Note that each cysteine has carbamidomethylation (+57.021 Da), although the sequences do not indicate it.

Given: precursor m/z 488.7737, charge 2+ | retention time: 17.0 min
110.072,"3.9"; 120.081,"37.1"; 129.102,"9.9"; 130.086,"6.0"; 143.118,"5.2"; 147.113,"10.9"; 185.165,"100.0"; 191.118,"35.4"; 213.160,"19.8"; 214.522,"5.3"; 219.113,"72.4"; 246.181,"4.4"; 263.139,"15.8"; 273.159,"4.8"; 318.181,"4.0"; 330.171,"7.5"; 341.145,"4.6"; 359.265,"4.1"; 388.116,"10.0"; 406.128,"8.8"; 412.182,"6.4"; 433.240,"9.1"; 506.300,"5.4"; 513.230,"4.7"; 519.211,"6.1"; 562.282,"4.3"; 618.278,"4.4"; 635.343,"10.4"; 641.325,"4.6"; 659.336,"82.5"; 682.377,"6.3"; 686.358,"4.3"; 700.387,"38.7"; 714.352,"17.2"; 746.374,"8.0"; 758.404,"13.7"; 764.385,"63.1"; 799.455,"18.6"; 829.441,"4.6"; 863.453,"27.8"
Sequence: IVEEM[Oxidation]IVK [high]
PTMs: oxidation on M5 | Chemical formula: C43H77N9O14S | Calculated monoisotopic mass: 975.5311 Da | Precursor error: +1.8 ppm | Matched intensity: 50% | Precursor neutral mass: 975.533 Da | Residues whose order the peaks leave open: none
Explained peaks:
mz,ion
185.165,a2
764.385,y6
700.387,y6-CH4SO
863.453,y7
213.160,b2
799.455,y7-CH4SO
147.113,y1
635.343,y5
388.116,internal-EEM[Oxidation]-H2O
129.102,y1-H2O
406.128,internal-EEM[Oxidation]
746.374,y6-H2O
519.211,internal-EEM[Oxidation]I
130.086,y1-NH3
506.300,y4
246.181,y2
618.278,b5
359.265,y3

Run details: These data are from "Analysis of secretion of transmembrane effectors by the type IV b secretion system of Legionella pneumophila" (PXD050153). Organism(s): Legionella pneumophila. Protease: trypsin. Peptides were fragmented with HCD and the spectra were recorded on Q Exactive.